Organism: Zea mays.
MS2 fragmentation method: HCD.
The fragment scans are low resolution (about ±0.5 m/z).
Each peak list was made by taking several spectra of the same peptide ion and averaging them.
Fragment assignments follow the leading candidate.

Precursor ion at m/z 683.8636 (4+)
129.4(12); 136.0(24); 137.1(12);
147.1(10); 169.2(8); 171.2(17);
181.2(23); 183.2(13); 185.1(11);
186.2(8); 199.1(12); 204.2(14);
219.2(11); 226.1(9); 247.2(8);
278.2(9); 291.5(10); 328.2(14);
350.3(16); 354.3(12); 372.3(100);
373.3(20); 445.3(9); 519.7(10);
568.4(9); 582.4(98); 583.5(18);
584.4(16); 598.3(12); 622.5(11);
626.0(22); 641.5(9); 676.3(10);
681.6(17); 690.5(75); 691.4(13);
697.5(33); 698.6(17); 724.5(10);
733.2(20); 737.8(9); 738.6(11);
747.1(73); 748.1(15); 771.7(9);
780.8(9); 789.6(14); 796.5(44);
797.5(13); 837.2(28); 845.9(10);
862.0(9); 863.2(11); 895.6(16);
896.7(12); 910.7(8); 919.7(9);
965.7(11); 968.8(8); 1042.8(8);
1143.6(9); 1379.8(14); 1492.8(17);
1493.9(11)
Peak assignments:
  147.1 y1 +K
  204.2 y2 +G
  372.3 y4 +PA
  582.4 y6 +PL
  697.5 y7 +D
  796.5 y8 +V
  895.6 y9 +V
  1042.8 y10 +F
  1143.6 y11 +T
  350.3 b3 +VLH
  219.2 b4 2+ +S
  622.5 b6 +GK
  568.4 b11 2+
  626.0 b12 2+ +D
  1379.8 b13 +E
  690.5 b13 2+
  1492.8 b14 +I
  747.1 b14 2+
  845.9 b16 2+ +PT
  919.7 b17 2+ +F
  354.3 y4-H2O
  681.6 b13-H2O 2+
  837.2 b16-H2O 2+
  910.7 b17-H2O 2+
  373.3 y4 isotope
  583.5 y6 isotope
  698.6 y7 isotope
  797.5 y8 isotope
  1493.9 b14 isotope
Rank 1: VLHSGKPDGLMDEIPTFVVDPLPAGK, 99%
PTMs: none
Explained intensity: 64%
Order not shown by the fragments: V1-H3, G5-K6, P7-M11, P21-L22, P23-A24